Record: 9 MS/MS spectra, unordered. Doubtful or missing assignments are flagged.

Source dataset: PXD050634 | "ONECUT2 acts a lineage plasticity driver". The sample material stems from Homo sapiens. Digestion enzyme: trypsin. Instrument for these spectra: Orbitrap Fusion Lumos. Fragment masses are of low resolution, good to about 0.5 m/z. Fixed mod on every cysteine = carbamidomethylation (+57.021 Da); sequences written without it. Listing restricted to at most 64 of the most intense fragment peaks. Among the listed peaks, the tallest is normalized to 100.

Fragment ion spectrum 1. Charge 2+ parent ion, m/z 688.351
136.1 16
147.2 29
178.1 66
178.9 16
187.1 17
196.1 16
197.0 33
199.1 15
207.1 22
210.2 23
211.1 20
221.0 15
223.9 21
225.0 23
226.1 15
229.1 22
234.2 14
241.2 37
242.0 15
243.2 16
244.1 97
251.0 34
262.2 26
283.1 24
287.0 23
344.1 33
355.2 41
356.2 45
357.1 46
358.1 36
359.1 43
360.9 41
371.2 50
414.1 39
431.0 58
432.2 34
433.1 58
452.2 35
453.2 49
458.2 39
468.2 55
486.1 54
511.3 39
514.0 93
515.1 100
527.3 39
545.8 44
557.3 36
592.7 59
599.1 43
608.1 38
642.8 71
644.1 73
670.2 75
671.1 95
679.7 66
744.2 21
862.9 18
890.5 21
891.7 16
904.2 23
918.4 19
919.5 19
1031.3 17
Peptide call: unknown
Neutral mass: 1374.687 Da

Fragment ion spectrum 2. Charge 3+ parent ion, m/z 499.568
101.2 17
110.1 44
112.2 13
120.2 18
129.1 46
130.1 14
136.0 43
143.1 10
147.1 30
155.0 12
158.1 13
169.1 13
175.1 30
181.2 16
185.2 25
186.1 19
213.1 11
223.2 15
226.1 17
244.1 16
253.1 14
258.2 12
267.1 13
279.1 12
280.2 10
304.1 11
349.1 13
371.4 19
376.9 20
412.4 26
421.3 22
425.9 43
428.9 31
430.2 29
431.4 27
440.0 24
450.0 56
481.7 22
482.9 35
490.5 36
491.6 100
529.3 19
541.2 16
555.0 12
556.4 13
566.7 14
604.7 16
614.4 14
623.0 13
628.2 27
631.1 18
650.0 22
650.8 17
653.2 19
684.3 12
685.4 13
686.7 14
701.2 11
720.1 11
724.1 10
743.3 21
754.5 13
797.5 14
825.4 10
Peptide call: no confident match
Neutral mass: 1495.682 Da

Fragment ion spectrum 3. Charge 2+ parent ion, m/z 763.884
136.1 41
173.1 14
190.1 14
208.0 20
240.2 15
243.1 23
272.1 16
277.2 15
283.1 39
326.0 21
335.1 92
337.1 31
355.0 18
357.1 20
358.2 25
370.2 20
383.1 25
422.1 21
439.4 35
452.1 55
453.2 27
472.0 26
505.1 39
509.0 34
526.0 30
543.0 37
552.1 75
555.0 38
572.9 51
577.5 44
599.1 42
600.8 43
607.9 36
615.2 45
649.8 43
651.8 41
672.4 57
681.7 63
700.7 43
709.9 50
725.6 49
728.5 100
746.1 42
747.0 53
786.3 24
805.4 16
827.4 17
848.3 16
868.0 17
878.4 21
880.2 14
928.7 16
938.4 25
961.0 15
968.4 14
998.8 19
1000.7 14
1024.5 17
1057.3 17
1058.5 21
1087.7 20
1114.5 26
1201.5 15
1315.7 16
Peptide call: unidentified
Neutral mass: 1525.753 Da

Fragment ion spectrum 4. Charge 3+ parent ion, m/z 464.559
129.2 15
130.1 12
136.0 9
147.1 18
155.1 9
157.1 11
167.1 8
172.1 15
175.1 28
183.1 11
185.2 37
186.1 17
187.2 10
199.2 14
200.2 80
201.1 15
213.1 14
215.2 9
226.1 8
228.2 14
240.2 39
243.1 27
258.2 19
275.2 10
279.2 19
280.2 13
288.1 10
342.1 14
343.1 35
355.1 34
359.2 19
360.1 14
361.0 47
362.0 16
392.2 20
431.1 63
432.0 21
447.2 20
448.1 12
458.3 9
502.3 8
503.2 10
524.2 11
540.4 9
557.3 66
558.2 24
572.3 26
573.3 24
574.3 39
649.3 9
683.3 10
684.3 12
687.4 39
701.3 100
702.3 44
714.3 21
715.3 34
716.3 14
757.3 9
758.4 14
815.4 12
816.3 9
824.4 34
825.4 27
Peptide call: no peptide assigned
Neutral mass: 1390.655 Da

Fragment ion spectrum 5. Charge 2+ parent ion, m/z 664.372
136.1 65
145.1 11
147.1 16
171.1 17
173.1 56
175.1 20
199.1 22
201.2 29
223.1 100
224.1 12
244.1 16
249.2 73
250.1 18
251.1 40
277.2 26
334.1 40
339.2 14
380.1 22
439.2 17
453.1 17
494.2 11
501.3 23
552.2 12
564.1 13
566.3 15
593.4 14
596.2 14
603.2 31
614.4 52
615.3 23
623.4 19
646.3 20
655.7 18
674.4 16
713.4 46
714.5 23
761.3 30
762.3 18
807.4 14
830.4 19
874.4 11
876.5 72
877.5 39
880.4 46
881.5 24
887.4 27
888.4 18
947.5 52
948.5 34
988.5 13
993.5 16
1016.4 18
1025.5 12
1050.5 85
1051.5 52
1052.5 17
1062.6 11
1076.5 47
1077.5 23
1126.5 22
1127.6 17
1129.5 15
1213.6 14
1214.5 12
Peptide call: LCVGSPVRQRR [0.35]
Neutral mass: 1326.729 Da
Fragment matches:
- y1, 175.1
- b6, 614.4
- b7, 713.4
- b6-H2O, 596.2

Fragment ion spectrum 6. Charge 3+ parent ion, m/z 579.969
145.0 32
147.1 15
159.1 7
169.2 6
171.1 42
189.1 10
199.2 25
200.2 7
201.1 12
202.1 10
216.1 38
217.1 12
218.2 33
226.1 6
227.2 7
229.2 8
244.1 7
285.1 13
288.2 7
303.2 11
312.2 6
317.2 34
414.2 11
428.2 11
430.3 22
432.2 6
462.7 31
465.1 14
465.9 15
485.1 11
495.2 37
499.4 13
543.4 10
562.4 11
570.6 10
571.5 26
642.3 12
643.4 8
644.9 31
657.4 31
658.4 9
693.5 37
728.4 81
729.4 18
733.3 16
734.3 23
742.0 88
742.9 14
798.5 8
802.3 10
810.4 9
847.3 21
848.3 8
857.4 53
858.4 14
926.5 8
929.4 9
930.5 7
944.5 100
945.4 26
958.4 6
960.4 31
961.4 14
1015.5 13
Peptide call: AAIPPPVYEEQDRPR [0.90]
Mods: none
Chemical formula: C77H120N22O24
Matched intensity: 24%
Neutral mass: 1736.885 Da
Residues whose order the peaks leave open: P6-Y8, E9-Q11, P14-R15
Fragment matches:
- y3, 428.2
- y4, 543.4
- y7, 929.4
- y7++, 465.1
- y10++, 644.9
- y11++, 693.5
- y11+++, 462.7
- y12++, 742.0
- y12+++, 495.2
- y13++, 798.5
- b13++, 734.3
- b5-H2O, 432.2
- y7 isotope, 930.5

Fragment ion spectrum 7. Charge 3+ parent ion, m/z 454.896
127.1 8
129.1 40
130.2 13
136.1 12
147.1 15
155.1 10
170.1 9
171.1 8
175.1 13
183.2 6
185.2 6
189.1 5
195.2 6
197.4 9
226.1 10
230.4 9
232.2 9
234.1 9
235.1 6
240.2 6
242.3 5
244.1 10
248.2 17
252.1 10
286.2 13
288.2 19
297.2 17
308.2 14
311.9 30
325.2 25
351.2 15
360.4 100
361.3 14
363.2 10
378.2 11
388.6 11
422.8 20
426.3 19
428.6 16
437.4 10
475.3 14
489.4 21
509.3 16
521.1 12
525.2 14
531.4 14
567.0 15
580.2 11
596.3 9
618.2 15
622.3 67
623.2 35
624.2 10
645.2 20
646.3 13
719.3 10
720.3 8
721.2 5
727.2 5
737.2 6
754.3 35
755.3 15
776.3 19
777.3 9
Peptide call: no confident match
Neutral mass: 1361.666 Da

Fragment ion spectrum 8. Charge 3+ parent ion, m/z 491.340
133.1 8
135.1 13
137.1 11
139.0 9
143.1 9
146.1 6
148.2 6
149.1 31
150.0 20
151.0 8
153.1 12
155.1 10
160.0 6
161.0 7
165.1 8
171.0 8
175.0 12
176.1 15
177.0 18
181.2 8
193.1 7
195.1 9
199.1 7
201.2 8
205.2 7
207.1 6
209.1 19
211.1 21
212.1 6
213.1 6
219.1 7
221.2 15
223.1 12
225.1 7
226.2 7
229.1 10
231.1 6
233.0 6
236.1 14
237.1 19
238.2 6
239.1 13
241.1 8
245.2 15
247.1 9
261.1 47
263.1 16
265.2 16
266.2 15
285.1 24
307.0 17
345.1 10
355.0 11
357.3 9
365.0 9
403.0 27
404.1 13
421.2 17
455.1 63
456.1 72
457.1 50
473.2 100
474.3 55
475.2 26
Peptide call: no reliable match
Neutral mass: 1470.998 Da

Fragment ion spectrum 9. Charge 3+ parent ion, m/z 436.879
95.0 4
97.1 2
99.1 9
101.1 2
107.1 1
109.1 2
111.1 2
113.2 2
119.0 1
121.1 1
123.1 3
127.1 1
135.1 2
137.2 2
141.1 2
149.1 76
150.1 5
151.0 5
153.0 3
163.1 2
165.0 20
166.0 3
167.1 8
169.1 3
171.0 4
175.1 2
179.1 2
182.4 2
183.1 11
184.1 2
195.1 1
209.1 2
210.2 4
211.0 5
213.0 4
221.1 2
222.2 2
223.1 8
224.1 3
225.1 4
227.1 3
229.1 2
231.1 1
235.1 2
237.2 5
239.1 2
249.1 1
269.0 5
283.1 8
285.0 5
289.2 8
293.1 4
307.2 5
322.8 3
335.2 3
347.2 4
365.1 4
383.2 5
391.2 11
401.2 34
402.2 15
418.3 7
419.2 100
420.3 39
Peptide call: no confident match
Neutral mass: 1307.615 Da